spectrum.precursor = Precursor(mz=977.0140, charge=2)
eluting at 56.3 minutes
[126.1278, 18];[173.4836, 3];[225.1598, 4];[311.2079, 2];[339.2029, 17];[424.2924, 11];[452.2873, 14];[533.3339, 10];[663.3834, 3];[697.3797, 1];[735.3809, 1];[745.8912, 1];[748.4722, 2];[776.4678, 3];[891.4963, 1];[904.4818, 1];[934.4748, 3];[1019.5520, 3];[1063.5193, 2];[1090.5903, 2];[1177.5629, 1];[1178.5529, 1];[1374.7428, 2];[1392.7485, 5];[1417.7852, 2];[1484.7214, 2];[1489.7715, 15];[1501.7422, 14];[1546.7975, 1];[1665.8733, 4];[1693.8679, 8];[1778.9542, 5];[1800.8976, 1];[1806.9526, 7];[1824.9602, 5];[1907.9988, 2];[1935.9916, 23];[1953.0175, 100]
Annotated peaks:
311.21 → a3
339.20 → b3
424.29 → a4
452.29 → b4
1484.72 → y14-NH3
1489.77 → b14
1501.74 → y14
1546.80 → b15
1824.96 → y17-NH3
1953.02 → precursor
Leading candidate: [Gln->pyro-Glu]-QKVIGAGEFGEVYKGM[Oxidation]LK
Posterior probability: 60%
Next best: none in contention
Precursor neutral mass: 1952.013 Da

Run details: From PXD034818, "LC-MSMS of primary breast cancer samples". The sample originates from Homo sapiens. The study characterized the MHC class I immunopeptidome of primary breast tumours from two subtypes, hormone-receptor positive and triple negative, to find tumour-specific and tumour-associated antigens for immunotherapy. Peptide identifications were made against personalized proteogenomic databases built from each tumour's RNA-Seq data. This deposit holds a subset of the tumours, several injected twice. Conditions of this sample: material: primary breast tumour tissue; clinical group: breast cancer; treatment: none (no chemotherapy before resection); extract: MHC class I-associated peptides. For digestion, trypsin was used. Note that the instrument was Orbitrap Fusion.